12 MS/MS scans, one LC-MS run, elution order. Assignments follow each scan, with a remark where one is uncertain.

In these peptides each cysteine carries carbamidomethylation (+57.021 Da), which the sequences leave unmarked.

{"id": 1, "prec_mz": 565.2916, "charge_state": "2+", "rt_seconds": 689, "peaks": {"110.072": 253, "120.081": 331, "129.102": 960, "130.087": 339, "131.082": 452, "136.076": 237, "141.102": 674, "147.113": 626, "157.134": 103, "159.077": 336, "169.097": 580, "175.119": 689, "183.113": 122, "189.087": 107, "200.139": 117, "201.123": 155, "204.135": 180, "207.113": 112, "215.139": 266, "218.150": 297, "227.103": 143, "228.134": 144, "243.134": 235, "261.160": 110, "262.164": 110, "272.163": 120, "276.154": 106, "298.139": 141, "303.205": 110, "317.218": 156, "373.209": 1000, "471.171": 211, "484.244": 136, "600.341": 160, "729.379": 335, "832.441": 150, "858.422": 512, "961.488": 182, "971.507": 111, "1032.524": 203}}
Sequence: SAIEEVQPEK (prob. 99%)
Error: +2.1 ppm
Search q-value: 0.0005
Observed mass: 1128.569 Da
Labelled peaks: 129.102 (y1-H2O), 130.087 (y1-NH3), 131.082 (a2), 147.113 (y1), 159.077 (b2), 272.163 (b3), 276.154 (y2), 373.209 (y3), 484.244 (y4-NH3), 600.341 (y5), 729.379 (y6), 858.422 (y7), 971.507 (y8)

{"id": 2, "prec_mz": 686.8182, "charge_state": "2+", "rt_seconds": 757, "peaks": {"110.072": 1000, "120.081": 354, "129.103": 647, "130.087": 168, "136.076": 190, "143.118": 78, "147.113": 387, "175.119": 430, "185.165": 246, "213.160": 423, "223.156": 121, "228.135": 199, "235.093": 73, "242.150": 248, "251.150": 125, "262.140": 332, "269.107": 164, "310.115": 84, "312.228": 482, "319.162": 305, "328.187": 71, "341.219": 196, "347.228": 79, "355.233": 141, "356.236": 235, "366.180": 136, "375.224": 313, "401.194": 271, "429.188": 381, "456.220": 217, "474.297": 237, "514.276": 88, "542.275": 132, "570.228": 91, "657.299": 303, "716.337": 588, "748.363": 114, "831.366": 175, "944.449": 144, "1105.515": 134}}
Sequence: SGFHIDPYHGDK (prob. 99%)
Error: +0.8 ppm
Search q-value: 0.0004
Observed mass: 1371.622 Da
Labelled peaks: 110.072 (Imm-H), 120.081 (Imm-F), 129.103 (y1-H2O), 130.087 (y1-NH3), 136.076 (Imm-Y), 147.113 (y1), 223.156 (internal-HI-CO), 251.150 (internal-HI), 262.140 (y2), 310.115 (internal-HGD), 319.162 (y3), 366.180 (internal-HID), 401.194 (a4), 429.188 (b4), 456.220 (y4), 514.276 (a5), 542.275 (b5), 570.228 (internal-PYHGD), 657.299 (b6), 716.337 (y6), 831.366 (y7), 944.449 (y8)

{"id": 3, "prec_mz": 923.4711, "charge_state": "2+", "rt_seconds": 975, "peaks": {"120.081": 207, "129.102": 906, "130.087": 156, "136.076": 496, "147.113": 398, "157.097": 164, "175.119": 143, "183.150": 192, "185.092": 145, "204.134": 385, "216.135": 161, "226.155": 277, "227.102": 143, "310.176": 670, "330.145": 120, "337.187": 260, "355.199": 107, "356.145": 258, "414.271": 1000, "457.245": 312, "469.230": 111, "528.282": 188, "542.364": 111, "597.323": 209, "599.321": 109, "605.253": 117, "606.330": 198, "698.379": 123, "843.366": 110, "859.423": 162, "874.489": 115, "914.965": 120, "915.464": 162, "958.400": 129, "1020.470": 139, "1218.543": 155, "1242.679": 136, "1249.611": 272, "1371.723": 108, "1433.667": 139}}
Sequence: KPEEITKEEYAAFYK (prob. 99%)
Error: +4.3 ppm
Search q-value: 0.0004
Observed mass: 1844.928 Da
Labelled peaks: 120.081 (Imm-F), 129.102 (y1-H2O), 130.087 (y1-NH3), 136.076 (Imm-Y), 147.113 (y1), 226.155 (b2), 227.102 (internal-PE), 310.176 (y2), 337.187 (b3-H2O), 355.199 (b3), 356.145 (internal-PEE), 457.245 (y3), 469.230 (internal-PEEI), 528.282 (y4), 597.323 (b5), 599.321 (y5), 698.379 (b6), 859.423 (y14^2), 914.965 (p-NH3^2), 915.464 (p-NH3^2 13C), 1020.470 (y8), 1249.611 (y10)

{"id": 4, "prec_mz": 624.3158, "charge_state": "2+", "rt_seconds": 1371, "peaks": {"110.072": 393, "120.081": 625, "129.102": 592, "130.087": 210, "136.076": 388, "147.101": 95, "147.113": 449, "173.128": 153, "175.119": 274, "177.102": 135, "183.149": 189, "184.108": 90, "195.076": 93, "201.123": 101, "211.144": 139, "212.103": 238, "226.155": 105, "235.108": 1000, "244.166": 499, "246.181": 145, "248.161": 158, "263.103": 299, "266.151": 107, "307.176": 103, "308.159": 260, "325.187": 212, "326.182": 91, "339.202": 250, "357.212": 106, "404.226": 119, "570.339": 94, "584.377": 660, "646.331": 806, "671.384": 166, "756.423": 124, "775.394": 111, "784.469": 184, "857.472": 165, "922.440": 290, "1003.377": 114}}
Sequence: none found
Observed mass: 1246.617 Da

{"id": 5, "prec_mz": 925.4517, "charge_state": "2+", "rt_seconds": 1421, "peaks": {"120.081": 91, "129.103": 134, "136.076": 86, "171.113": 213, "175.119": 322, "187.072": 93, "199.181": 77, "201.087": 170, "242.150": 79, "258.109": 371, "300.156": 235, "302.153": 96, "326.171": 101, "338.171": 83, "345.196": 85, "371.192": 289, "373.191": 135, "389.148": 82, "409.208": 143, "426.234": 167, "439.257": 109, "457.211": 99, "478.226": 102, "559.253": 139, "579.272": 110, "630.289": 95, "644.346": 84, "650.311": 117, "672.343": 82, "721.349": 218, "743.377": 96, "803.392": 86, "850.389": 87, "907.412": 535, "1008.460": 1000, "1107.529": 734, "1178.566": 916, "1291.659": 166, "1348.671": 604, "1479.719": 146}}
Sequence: not identified
Observed mass: 1848.889 Da

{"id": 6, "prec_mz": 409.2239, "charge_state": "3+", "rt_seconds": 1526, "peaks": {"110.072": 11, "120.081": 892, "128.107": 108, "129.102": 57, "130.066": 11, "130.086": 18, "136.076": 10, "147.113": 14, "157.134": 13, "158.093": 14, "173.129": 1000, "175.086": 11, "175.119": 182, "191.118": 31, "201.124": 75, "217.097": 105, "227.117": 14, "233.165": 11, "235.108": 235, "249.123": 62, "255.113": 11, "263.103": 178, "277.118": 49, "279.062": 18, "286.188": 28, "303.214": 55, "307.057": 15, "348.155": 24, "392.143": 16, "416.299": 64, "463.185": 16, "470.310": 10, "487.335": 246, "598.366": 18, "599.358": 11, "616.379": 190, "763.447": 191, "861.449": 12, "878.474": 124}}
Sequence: SIFDFEAIRK (prob. 99%)
Error: -0.3 ppm
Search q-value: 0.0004
Observed mass: 1224.650 Da
Labelled peaks: 120.081 (Imm-F), 129.102 (y1-H2O), 130.086 (y1-NH3), 147.113 (y1), 173.129 (a2), 201.124 (b2), 235.108 (internal-FD-CO), 249.123 (internal-FE-CO), 263.103 (internal-FD), 277.118 (internal-FE), 286.188 (y2-NH3), 303.214 (y2), 348.155 (internal-FEA), 392.143 (internal-DFE), 416.299 (y3), 463.185 (internal-DFEA), 470.310 (y4-NH3), 487.335 (y4), 598.366 (y5-H2O), 616.379 (y5), 763.447 (y6), 861.449 (y7-NH3), 878.474 (y7)

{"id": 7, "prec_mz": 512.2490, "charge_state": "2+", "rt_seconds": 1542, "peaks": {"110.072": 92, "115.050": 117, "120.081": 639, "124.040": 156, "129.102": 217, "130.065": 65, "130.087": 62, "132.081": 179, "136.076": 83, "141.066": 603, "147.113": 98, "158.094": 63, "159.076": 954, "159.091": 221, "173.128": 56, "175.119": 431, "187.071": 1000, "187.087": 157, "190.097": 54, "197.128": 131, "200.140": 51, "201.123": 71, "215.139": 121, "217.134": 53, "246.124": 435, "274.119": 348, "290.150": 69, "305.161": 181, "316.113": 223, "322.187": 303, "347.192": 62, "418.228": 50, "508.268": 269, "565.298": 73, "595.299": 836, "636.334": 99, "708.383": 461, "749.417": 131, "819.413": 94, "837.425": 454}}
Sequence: GEELSWFR (prob. 99%)
Error: +1.3 ppm
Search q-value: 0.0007
Observed mass: 1022.483 Da
Labelled peaks: 120.081 (Imm-F), 158.094 (y1-NH3), 159.076 (a2), 159.091 (Imm-W), 173.128 (internal-LS-CO), 175.119 (y1), 187.071 (b2), 201.123 (internal-LS), 246.124 (internal-SW-CO), 274.119 (internal-SW), 305.161 (y2-NH3), 316.113 (b3), 322.187 (y2), 508.268 (y3), 595.299 (y4), 708.383 (y5), 819.413 (y6-H2O), 837.425 (y6)

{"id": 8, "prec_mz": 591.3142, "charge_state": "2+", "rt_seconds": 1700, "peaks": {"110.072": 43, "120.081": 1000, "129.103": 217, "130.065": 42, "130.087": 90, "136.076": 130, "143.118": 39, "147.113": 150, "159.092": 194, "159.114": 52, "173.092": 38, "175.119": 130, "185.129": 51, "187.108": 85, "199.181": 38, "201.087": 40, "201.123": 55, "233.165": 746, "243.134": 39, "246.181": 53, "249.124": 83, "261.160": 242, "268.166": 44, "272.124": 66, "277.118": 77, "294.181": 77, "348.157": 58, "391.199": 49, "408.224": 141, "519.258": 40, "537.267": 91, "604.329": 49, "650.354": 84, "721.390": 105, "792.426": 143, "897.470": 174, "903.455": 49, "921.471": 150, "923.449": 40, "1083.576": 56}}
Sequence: FLEFLIDER (prob. 80%)
Observed mass: 1180.614 Da
Labelled peaks: 120.081 (Imm-F), 175.119 (y1), 233.165 (a2), 243.134 (internal-LE), 249.124 (internal-EF-CO), 261.160 (b2), 277.118 (internal-EF), 519.258 (b4-H2O), 537.267 (b4), 650.354 (b5), 792.426 (y6), 903.455 (y7-H2O), 921.471 (y7)

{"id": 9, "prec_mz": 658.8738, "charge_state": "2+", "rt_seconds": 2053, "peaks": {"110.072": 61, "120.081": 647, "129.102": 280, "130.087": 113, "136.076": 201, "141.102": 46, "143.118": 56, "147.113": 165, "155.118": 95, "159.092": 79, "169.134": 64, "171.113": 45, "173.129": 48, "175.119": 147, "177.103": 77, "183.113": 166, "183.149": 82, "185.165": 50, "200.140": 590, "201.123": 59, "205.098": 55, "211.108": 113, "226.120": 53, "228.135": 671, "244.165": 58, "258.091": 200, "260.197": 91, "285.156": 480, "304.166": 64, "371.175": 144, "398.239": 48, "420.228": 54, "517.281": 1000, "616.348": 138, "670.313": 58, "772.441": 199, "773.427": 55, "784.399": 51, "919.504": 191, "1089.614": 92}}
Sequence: NLGLFGVVPCLK (prob. 99%)
Error: +0.6 ppm
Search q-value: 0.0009
Observed mass: 1315.733 Da
Labelled peaks: 120.081 (Imm-F), 129.102 (y1-H2O), 130.087 (y1-NH3), 143.118 (internal-LG-CO), 147.113 (y1), 171.113 (internal-LG), 177.103 (internal-FG-CO), 200.140 (a2), 205.098 (internal-FG), 211.108 (b2-NH3), 228.135 (b2), 258.091 (internal-PC), 260.197 (y2), 285.156 (b3), 304.166 (internal-FGV), 371.175 (internal-PCL), 398.239 (b4), 420.228 (y3), 517.281 (y4), 616.348 (y5), 772.441 (y7), 919.504 (y8), 1089.614 (y10)

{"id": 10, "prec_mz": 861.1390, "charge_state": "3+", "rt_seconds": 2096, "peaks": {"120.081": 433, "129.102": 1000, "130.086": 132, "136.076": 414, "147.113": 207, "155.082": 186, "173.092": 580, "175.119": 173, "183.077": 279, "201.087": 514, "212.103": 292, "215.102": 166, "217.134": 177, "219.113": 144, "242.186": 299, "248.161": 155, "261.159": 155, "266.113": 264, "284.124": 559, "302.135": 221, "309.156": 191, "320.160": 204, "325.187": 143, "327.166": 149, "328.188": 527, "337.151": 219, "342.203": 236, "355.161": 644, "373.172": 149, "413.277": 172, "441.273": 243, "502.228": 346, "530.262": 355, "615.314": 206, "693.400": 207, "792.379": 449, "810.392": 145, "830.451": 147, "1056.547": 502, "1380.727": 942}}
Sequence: EATAFLLDVLKPNLPEHGFLQTK (prob. 90%)
Error: -0.0 ppm
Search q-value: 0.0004
Observed mass: 2580.395 Da
Labelled peaks: 120.081 (Imm-F), 129.102 (y1-H2O), 130.086 (y1-NH3), 147.113 (y1), 173.092 (a2), 183.077 (b2-H2O), 201.087 (b2), 212.103 (internal-PN), 215.102 (internal-DV), 219.113 (internal-AF), 242.186 (internal-LK), 248.161 (y2), 261.159 (internal-FL), 284.124 (b3-H2O), 302.135 (b3), 320.160 (internal-TAF), 325.187 (internal-PNL), 328.188 (internal-LDV), 342.203 (internal-LLD), 355.161 (b4-H2O), 373.172 (b4), 441.273 (internal-LLDV), 502.228 (b5-H2O), 615.314 (b6-H2O), 693.400 (y6), 830.451 (y7), 1056.547 (y9), 1380.727 (y12)

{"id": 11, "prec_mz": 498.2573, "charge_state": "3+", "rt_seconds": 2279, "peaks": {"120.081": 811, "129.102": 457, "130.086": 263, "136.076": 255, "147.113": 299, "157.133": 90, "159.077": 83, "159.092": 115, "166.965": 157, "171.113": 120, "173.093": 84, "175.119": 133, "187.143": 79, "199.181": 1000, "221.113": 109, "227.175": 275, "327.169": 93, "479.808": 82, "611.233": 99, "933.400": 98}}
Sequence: unknown
Observed mass: 1491.750 Da

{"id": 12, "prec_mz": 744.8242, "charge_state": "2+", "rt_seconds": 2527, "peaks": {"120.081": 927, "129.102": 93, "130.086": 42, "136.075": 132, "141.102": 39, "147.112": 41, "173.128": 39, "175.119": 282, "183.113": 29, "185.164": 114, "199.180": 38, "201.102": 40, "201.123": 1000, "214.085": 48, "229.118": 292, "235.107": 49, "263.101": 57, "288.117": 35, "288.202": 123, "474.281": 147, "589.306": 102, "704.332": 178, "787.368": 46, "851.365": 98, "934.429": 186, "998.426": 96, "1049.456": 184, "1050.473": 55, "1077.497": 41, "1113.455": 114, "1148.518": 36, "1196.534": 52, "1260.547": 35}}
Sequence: DLFDFM(ox)DDWLR (prob. 99%)
Error: -3.5 ppm
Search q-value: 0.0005
Source protein: Photosystem II D2 protein (psbD, A0A0G2QXI5)
Observed mass: 1487.634 Da
Labelled peaks: 120.081 (Imm-F), 175.119 (y1), 201.123 (a2), 229.118 (b2), 235.107 (internal-FD-CO), 263.101 (internal-FD), 288.202 (y2), 474.281 (y3), 589.306 (y4), 704.332 (y5), 787.368 (y6-CH4SO), 851.365 (y6), 998.426 (y7), 1113.455 (y8), 1196.534 (y9-CH4SO), 1260.547 (y9)

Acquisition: The enzyme used for digestion was trypsin. The instrument in this experiment was Q Exactive.